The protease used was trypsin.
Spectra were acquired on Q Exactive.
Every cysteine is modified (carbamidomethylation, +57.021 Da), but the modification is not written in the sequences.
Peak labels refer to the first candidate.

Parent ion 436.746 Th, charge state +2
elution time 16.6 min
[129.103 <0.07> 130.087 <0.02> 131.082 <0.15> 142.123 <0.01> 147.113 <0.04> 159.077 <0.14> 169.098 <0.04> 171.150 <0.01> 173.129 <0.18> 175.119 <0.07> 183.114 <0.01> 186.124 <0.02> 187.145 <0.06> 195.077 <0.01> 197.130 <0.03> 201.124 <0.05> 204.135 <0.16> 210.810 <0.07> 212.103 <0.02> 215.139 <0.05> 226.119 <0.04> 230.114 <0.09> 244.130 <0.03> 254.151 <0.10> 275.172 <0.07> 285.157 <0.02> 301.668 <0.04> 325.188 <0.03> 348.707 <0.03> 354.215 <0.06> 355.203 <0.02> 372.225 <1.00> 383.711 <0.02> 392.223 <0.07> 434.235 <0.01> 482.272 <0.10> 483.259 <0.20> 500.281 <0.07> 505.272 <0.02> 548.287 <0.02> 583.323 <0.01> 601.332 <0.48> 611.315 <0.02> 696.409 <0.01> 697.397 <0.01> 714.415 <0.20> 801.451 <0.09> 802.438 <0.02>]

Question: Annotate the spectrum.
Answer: y_4 = 372.225, y_6 = 601.332, b_5-H2O = 483.259, y_7 = 714.415, internal-SL-CO = 173.129, y_2 = 204.135, a_2 = 131.082, b_2 = 159.077, b_3-H2O = 254.151, y_8 = 801.451, internal-TQ = 230.114, y_3 = 275.172, y_1-H2O = 129.103, y_8-H2O^2+ = 392.223, y_5 = 500.281, y_4-H2O = 354.215, internal-LT-CO = 187.145, internal-SL = 201.124, internal-LT = 215.139, internal-QP = 226.119, y_1 = 147.113, internal-PA = 169.098, y_7-H2O^2+ = 348.707, internal-LT-H2O = 197.130, y_2-H2O = 186.124, internal-TQ-H2O = 212.103, b_4-H2O = 355.203, y_1-NH3 = 130.087, y_6-H2O = 583.323, y_7-H2O = 696.409, internal-SL-H2O = 183.114

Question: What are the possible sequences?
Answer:
1. ASLTQPAGK (prob. 0.99)

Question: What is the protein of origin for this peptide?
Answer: Hypothetical disulfide bond formation protein B (BruAb1_1630, Q57BN4), residues 2 to 10.

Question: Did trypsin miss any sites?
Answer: Missed sites: 0.

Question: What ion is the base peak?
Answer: That peak, m/z 372.225, is y_4: the last 4 residues (PAGK), charge 1+.